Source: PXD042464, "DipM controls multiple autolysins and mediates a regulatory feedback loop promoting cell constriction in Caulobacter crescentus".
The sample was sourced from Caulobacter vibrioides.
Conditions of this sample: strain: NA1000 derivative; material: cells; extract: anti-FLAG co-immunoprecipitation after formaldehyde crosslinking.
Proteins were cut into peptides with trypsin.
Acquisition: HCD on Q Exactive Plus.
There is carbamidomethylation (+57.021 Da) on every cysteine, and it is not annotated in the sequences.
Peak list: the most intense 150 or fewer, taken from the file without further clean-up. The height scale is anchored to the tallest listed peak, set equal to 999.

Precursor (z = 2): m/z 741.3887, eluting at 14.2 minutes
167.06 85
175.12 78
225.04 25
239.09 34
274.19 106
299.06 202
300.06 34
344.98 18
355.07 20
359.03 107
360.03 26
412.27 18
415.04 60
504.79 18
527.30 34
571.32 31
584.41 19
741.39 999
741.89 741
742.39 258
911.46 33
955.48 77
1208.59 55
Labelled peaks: 175.12 (y1 +R); 274.19 (y2 +V); 571.32 (y5 +PAE); 955.48 (y9); 412.27 (b4); 527.30 (b5 +D); 911.46 (b9); 1208.59 (b12 +PAE); 741.39 (precursor²⁺); 741.89 (precursor²⁺+i); 742.39 (precursor²⁺+2i)
Matches:
1. VVGRDPASEPAEVR 0.90
PTMs: none
Theoretical neutral mass: 1480.7634 Da
Precursor error: -0.4 ppm
Source protein: ABC transporter, ATP-binding protein (CCNA_01586, A0A0H3C8C0)
Protein positions: 65-78
Measured neutral mass: 1480.763 Da